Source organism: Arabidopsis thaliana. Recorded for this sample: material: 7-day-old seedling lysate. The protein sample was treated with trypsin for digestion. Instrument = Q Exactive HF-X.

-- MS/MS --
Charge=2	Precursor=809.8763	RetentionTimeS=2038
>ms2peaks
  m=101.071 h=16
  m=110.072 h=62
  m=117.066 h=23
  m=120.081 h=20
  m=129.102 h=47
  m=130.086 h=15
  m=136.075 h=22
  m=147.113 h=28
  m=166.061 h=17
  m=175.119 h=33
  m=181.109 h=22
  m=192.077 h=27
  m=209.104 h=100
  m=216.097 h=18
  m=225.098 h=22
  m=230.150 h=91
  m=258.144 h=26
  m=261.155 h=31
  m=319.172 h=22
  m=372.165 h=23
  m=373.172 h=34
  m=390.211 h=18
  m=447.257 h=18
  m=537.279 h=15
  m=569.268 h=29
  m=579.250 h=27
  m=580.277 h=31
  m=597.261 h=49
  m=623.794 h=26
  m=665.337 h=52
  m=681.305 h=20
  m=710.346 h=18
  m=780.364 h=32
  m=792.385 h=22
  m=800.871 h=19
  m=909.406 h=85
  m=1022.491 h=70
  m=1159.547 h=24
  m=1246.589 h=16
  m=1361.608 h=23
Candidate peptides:
- [Carbamidomethyl]-SLDSHIEDQFASGR (moderate)
Observed mass: 1617.738 Da
Assignments: 101.071 [imm(Q)], 110.072 [imm(H)], 117.066 [a1], 120.081 [imm(F)], 175.119 [y1], 216.097 [int(ASG)], 225.098 [int(SH)], 230.150 [a2], 258.144 [b2], 319.172 [y3], 373.172 [b3], 390.211 [y4], 537.279 [y5], 569.268 [a5], 579.250 [b5-H2O], 580.277 [y10^2], 597.261 [b5], 623.794 [y11^2], 665.337 [y6], 681.305 [y12^2], 710.346 [b6], 780.364 [y7], 800.871 [precursor-H2O^2], 909.406 [y8], 1022.491 [y9], 1159.547 [y10], 1246.589 [y11], 1361.608 [y12]